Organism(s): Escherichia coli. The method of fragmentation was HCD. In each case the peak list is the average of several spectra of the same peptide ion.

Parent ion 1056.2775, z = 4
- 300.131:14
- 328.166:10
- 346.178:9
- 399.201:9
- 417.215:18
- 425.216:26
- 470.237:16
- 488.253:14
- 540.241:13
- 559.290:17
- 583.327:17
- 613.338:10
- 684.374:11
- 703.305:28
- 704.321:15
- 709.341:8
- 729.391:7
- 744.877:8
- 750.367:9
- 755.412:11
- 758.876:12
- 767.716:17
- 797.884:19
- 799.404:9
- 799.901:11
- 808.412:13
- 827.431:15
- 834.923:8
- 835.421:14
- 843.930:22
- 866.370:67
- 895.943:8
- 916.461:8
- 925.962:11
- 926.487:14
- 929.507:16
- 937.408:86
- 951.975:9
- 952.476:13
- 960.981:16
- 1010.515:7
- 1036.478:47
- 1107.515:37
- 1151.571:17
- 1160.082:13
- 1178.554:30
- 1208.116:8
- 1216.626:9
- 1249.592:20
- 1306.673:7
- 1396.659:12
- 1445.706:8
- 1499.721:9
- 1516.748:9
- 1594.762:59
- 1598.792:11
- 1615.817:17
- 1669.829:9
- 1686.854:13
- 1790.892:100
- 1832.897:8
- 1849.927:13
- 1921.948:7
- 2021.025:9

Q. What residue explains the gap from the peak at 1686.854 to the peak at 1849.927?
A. The gap equals 163.073 and corresponds to tyrosine (Y), which has a residue mass of 163.063.

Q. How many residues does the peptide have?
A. 38 amino acid residues.

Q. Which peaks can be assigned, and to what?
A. QNG internal at 300.131; QQA internal at 328.166; PTF internal at 346.178; VQNG internal at 399.201; PTFA internal at 417.215; y3 at 425.216; PTFAA internal at 488.253; y4 at 540.241; PTFAAA internal at 559.290; PVPTFA internal at 613.338; y5 at 703.305; b12++ at 709.341; b13-NH3++ at 750.367; b13++ at 758.876; y14++ at 797.884; b14-H2O++ at 799.404; b14-NH3++ at 799.901; b14++ at 808.412; b15-H2O++ at 834.923; b15-NH3++ at 835.421; b15++ at 843.930; y6 at 866.370; y16++ at 895.943; b16-H2O++ at 916.461; y7 at 937.408; b17-H2O++ at 951.975; b17-H2O++ M+1 at 952.476; b17++ at 960.981; b18++ at 1010.515; y8 at 1036.478; y9 at 1107.515; b21++ at 1160.082; y10 at 1178.554; b22-NH3++ at 1208.116; b22++ at 1216.626; y11 at 1249.592; y12 at 1396.659; b13-NH3 at 1499.721; b13 at 1516.748; y14 at 1594.762; b14-NH3 at 1598.792; b14 at 1615.817; b15-NH3 at 1669.829; b15 at 1686.854; y16 at 1790.892; b16-NH3 at 1832.897; b16 at 1849.927

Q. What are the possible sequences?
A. QIADDYQQALRDVVAYAVQNGIPVPTFAAAVAYYDSYR (firm)

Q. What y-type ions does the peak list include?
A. y3, y4, y5, y6, y7, y8, y9, y10, y11, y12, y14 and y16.

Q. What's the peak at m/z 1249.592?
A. At m/z 1249.592 the ion is y11, which denotes the last 11 residues (AAAVAYYDSYR), charge 1+.

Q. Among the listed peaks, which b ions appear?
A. b12, b13, b14, b15, b16, b17, b18, b21 and b22.

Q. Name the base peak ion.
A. m/z 1790.892 is labelled y16, which refers to the last 16 residues (PVPTFAAAVAYYDSYR), charge 1+.